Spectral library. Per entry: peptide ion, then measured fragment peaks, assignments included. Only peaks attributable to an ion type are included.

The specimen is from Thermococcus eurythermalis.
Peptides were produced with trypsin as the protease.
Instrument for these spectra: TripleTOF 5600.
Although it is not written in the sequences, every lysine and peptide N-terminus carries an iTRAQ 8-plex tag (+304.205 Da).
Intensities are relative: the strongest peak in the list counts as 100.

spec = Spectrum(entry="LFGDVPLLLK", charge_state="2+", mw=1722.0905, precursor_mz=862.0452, productMz=[418.2966, 437.3136, 451.3121, 564.3829, 565.3470, 622.3824, 737.3971, 836.4565, 887.6256, 986.6915, 1158.7340, 1272.7935, 1305.7610], height=[64, 14, 57, 22, 29, 16, 100, 29, 23, 43, 57, 14, 30], annotation=["b1", "int PLLL", "y1", "y2", "b2", "b3", "b4", "b5", "y5", "y6", "y8", "b9", "y9"])
Match confidence: 99%

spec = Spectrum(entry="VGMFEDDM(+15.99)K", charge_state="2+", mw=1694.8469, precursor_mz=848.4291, productMz=[305.2106, 376.2798, 404.2773, 451.3263, 461.2901, 564.3341, 592.3297, 598.3562, 713.3746, 739.3998, 840.4507, 868.4481, 983.4575, 1098.5104, 1104.5249, 1228.5745, 1695.8566], height=[9, 9, 28, 8, 13, 4, 8, 5, 6, 7, 5, 6, 6, 12, 4, 13, 100], annotation=["whole tag", "a1", "b1", "y1", "b2", "a3", "b3", "y2", "y3", "b4", "a5", "b5", "b6", "b7", "y6", "y8-CH4SO", "parent"])
Match confidence: 99%

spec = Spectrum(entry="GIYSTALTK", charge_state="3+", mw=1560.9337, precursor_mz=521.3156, productMz=[136.0759, 305.2098, 362.2310, 447.3224, 451.3094, 475.3129, 552.3632, 638.3875, 707.3926, 808.4537, 879.4928, 897.4913], height=[90, 30, 100, 17, 63, 93, 64, 18, 22, 31, 21, 24], annotation=["Imm-Y", "whole tag", "b1", "a2", "y1", "b2", "y2", "b3", "b4-H2O", "b5-H2O", "b6-H2O", "b6"])
Match confidence: 99%

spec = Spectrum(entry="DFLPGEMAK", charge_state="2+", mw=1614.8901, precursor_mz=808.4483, productMz=[284.1194, 415.1677, 420.2380, 451.3092, 522.3390, 539.3149, 567.3124, 652.3879, 653.3749, 680.4003, 839.4493, 936.5097, 963.5280, 1049.5747, 1094.5665, 1196.6576, 1615.8920], height=[3, 3, 50, 10, 4, 10, 19, 10, 2, 26, 4, 20, 3, 4, 3, 4, 100], annotation=["int PGE", "int PGEM", "b1", "y1", "y2", "a2", "b2", "a3", "y3", "b3", "y5", "y6", "b6", "y7", "b7", "y8", "parent"])
Match confidence: 99%

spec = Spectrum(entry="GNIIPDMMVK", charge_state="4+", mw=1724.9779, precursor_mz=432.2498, productMz=[305.2117, 344.1298, 362.2247, 448.2704, 451.3185, 476.2780, 550.3881, 561.3627, 572.3482, 574.2447, 589.3760, 681.4404, 702.4581, 914.5400, 927.4951], height=[17, 32, 29, 21, 47, 100, 12, 32, 6, 6, 17, 15, 15, 6, 9], annotation=["whole tag", "int PDM", "b1", "a2", "y1", "b2", "y2", "a3", "b3-NH3", "int PDMMV", "b3", "y3", "b4", "b6", "y5"])
Match confidence: 99%

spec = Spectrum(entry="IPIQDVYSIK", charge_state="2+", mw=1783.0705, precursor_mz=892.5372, productMz=[339.2025, 390.2957, 418.2903, 451.3188, 454.2271, 564.3993, 628.4364, 651.4297, 716.3659, 814.4936, 871.4903, 913.5669, 970.5710, 1028.6060, 1133.6621, 1156.6216, 1202.6700, 1269.7114, 1315.7756, 1348.7628, 1366.7848], height=[11, 14, 100, 31, 10, 8, 6, 20, 9, 9, 4, 10, 7, 6, 4, 3, 6, 3, 7, 9, 45], annotation=["int PIQ", "a1", "b1", "y1", "int PIQD", "y2", "b3", "y3", "int PIQDVY", "y4", "b5", "y5", "b6", "y6", "b7", "y7", "b8-H2O", "y8", "b9-H2O", "y9-H2O", "y9"])
Match confidence: 99%